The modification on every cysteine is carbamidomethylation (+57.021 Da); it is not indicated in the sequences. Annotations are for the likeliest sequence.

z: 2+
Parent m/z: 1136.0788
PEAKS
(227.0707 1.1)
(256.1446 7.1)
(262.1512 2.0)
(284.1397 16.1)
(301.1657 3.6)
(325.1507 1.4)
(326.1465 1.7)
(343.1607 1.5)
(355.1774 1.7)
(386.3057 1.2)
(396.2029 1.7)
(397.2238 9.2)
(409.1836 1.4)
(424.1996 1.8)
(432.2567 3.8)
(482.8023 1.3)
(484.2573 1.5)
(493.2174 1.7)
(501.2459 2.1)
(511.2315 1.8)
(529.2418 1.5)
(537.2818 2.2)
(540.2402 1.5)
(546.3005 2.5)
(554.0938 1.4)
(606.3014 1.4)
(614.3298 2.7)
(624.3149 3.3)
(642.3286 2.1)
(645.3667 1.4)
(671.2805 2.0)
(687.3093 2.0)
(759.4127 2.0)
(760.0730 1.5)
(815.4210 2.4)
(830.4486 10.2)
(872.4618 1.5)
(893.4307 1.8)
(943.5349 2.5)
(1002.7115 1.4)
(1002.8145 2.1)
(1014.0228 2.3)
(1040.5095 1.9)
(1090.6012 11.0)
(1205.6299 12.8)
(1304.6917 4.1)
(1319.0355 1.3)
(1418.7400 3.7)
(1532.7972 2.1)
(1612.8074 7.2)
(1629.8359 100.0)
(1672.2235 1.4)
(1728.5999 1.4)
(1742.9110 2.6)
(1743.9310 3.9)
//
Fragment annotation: y2 +SR (262.1512), y4 +GI (432.2567), y5 +N (546.3005), y6 +V (645.3667), y7 +N (759.4127), y8 +A (830.4486), y9 +I (943.5349), y10 +F (1090.6012), y11 +D (1205.6299), y12 +V (1304.6917), y13 +N (1418.7400), y15 +PN (1629.8359), y15^2+ (815.4210), y16 +L (1742.9110), b4 (343.1607), b5 +W (529.2418), b6 +L (642.3286), y15-NH3 (1612.8074), b4-H2O (325.1507), b5-H2O (511.2315), b6-H2O (624.3149), a5 (501.2459), a6 (614.3298), int PW-CO (256.1446), int PW (284.1397), int PNN (326.1465), int APW (355.1774), int PWL (397.2238), int PNNVD (540.2402), int PNNVDF (687.3093)
Call: SSAPWLPNNVDFIANVNGISR
Posterior probability: 99%
PTMs: none | Calculated mass: 2270.1444 Da | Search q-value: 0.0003 | Source protein: Urea amidolyase (DUR1,2, P32528) | Organism: Saccharomyces cerevisiae | Order taken from the database: S1-P4, P7-N8, G18-I19, S20-R21

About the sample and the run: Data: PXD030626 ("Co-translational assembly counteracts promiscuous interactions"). Origin (species): Saccharomyces cerevisiae. The sample: material: affinity pull-down eluate. Cleaved with trypsin. The experiment used Orbitrap Fusion Lumos as its mass spectrometer. The software merged each recognised isotope cluster into one peak at charge 1.